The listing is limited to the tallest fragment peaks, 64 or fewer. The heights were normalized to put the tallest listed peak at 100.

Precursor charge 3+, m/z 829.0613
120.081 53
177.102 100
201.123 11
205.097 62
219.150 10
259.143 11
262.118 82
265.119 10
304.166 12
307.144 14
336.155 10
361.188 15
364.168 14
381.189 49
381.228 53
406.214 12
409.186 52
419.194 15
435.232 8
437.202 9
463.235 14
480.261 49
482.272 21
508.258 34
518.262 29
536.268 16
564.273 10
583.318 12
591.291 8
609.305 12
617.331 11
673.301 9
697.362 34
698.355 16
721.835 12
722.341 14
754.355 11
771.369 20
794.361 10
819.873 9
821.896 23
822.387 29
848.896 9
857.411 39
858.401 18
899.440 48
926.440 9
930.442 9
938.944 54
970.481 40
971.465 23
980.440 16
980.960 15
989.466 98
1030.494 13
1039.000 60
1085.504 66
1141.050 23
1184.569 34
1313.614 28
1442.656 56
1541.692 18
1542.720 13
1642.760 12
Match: GFGFVTYATVEEVDAAMNTTPHK (0.99)
Mods: none | Molecular formula: C111H165N27O36S | Calculated monoisotopic mass: 2484.1631 Da | Error: -0.4 ppm | Share of listed intensity explained: 77% | Backbone bonds with an ion: 18 of 22
Ion assignments:
381.228 y3+
482.272 y4+
583.318 y5+
697.362 y6+
899.440 y8+
970.481 y9+
1085.504 y10+
1184.569 y11+
1313.614 y12+
1442.656 y13+
721.835 y13++
771.369 y14++
1642.760 y15+
821.896 y15++
857.411 y16++
938.944 y17++
989.466 y18++
1039.000 y19++
1141.050 y21++
205.097 b2+
262.118 b3+
409.186 b4+
508.258 b5+
609.305 b6+
848.896 y16-NH3++
930.442 y17-NH3++
980.960 y18-NH3++
1030.494 y19-NH3++
591.291 b6-H2O+
754.355 b7-H2O+
926.440 b9-H2O+
177.102 a2+
480.261 a5+
201.123 VT internal
265.119 TY internal
304.166 GFV internal
336.155 TYA internal
437.202 TYAT internal
120.081 immonium F
722.341 y13++ isotope

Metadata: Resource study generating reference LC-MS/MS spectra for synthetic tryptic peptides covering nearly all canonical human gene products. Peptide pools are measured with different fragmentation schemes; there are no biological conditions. Sample conditions: run type: standard. Frag. method: HCD. Origin: chemical peptide synthesis.